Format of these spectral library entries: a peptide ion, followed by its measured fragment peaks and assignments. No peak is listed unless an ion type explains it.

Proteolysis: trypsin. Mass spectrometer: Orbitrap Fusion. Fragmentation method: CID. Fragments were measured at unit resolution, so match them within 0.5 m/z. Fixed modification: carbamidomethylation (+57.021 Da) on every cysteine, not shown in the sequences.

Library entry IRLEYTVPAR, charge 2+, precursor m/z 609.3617
253.18 Th, 41 b2-NH3
270.12 Th, 15 b2
343.22 Th, 40 y3
442.30 Th, 18 y4
484.42 Th, 14 a4
495.42 Th, 37 b4-NH3
512.42 Th, 51 b4
513.34 Th, 13 b4 iso1
543.42 Th, 42 y5
600.54 Th, 74 precursor-H2O^2+
706.43 Th, 94 y6
707.47 Th, 31 y6 iso1
776.49 Th, 19 b6
835.44 Th, 35 y7
836.48 Th, 12 y7 iso1
847.51 Th, 30 a7
858.43 Th, 10 b7-NH3
875.55 Th, 96 b7
876.53 Th, 44 b7 iso1
948.54 Th, 100 y8
949.56 Th, 37 y8 iso1
1015.63 Th, 22 a9
1043.70 Th, 48 b9
1044.70 Th, 25 b9 iso1
Confidence: near certain

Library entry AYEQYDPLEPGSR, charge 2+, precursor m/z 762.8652
416.23 Th, 100 y4
417.32 Th, 28 y4 iso1
545.15 Th, 8 y5
655.30 Th, 5 b5
658.43 Th, 5 y6
727.51 Th, 15 y12^2+
738.39 Th, 12 y7-NH3
755.41 Th, 24 y7
756.51 Th, 15 y7 iso1
849.41 Th, 4 b7-H2O
870.34 Th, 16 y8
1033.42 Th, 16 y9
1109.58 Th, 55 b9
1110.46 Th, 34 b9 iso1
1161.58 Th, 7 y10
Confidence: near certain

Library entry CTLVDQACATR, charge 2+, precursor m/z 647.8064
234.04 Th, 4 a2
262.03 Th, 10 b2
347.15 Th, 9 y3 or a3
357.19 Th, 16 b3-H2O
375.18 Th, 24 b3
474.17 Th, 21 b4
507.26 Th, 18 y4
578.30 Th, 21 y5
579.30 Th, 5 y5 iso1
589.32 Th, 10 b5
638.99 Th, 100 precursor-H2O^2+
706.30 Th, 22 y6
707.43 Th, 7 y6 iso1
788.23 Th, 6 b7
821.35 Th, 81 y7
822.39 Th, 13 y7 iso1
920.42 Th, 34 y8
921.48 Th, 22 y8 iso1
1033.55 Th, 18 y9
1034.62 Th, 8 y9 iso1
1120.41 Th, 6 b10
Confidence: near certain

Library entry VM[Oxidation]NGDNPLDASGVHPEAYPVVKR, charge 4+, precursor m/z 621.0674
612.75 Th, 17 y17^3+
647.32 Th, 33 b6
676.56 Th, 8 y12^2+
720.12 Th, 11 y13^2+
744.29 Th, 5 b7
745.96 Th, 27 y21^3+
755.69 Th, 15 y14^2+
813.17 Th, 100 y15^2+
814.63 Th, 8 y7-H2O
Confidence: near certain

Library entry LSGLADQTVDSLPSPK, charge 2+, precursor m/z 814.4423
410.32 Th, 33 y4-H2O
428.24 Th, 100 y4
442.26 Th, 29 b5
541.46 Th, 44 y5
685.23 Th, 27 b7
743.46 Th, 61 y7
805.60 Th, 39 precursor-H2O^2+
842.57 Th, 33 y8
943.55 Th, 52 y9
944.36 Th, 26 y9 iso1
1071.54 Th, 32 y10
1182.65 Th, 27 b12-H2O
1183.58 Th, 22 b12-H2O iso1
1186.83 Th, 51 y11
1188.00 Th, 20 y11 iso1
1200.59 Th, 31 b12
1257.59 Th, 28 y12
Confidence: near certain